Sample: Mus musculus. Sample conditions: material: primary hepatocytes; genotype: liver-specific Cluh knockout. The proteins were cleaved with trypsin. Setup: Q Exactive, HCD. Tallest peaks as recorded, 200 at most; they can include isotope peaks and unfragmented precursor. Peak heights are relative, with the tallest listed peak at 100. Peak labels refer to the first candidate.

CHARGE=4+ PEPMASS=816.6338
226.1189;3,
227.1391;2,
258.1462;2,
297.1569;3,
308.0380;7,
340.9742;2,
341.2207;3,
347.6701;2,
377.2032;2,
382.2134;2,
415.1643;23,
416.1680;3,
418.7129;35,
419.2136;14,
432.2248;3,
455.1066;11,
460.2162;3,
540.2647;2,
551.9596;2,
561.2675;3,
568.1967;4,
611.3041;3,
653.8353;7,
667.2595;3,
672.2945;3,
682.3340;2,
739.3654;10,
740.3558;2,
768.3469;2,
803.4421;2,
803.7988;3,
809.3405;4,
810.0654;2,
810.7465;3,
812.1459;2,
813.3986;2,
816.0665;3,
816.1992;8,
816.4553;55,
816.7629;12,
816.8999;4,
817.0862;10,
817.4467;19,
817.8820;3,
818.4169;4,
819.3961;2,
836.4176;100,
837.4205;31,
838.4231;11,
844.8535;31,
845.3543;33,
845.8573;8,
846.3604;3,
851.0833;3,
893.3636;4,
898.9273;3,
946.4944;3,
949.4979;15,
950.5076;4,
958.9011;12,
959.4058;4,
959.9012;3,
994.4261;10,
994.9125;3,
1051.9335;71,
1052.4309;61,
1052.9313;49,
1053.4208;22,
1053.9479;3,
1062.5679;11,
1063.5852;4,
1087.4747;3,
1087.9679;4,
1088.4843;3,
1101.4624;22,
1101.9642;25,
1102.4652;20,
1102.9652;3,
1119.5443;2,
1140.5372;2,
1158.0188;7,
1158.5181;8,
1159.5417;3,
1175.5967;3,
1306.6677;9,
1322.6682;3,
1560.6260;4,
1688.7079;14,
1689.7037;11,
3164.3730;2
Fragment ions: nothing assigned
Assignment: none found
Observed mass: 3262.506 Da